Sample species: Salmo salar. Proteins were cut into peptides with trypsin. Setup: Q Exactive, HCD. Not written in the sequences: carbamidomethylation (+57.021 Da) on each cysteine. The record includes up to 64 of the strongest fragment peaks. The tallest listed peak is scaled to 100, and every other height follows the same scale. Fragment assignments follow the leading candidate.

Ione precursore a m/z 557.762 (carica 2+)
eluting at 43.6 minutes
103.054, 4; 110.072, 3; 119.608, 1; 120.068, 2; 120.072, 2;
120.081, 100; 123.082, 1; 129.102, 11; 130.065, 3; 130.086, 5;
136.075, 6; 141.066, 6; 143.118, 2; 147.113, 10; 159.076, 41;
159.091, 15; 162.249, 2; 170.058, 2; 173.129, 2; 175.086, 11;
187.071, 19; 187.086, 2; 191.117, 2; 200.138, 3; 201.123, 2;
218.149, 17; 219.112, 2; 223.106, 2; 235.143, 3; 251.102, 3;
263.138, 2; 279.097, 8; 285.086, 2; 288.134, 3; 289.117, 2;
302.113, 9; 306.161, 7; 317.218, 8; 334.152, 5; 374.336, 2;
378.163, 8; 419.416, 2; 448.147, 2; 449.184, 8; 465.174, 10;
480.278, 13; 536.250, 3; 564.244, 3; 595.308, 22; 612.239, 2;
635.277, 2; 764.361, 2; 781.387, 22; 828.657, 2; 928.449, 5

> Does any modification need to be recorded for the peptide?
Modifications to report: none.

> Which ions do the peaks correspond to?
mz,ion
147.113,y1
218.149,y2
317.218,y3
480.278,y4
595.308,y5
781.387,y6
928.449,y7
187.071,b2
129.102,y1-H2O
130.086,y1-NH3
200.138,y2-H2O
201.123,y2-NH3
764.361,y6-NH3
159.076,a2
191.117,internal AF-CO
219.112,internal AF
235.143,internal YV-CO
251.102,internal DY-CO
263.138,internal YV
279.097,internal DY
302.113,internal WD
306.161,internal FW-CO
334.152,internal FW
378.163,internal DYV
449.184,internal FWD
465.174,internal WDY
564.244,internal WDYV
120.081,immonium F
136.075,immonium Y
159.091,immonium W

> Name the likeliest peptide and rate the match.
{"DAFWDYVAK": 0.99}

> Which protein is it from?
Apolipoprotein A-I (LOC106577499, A0A1S3N6U9), residues 34 to 42 (other genes whose proteins hold it: 2).

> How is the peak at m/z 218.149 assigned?
The peak at m/z 218.149 is y2: the last 2 residues (AK), charge 1+.

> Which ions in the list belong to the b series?
b2.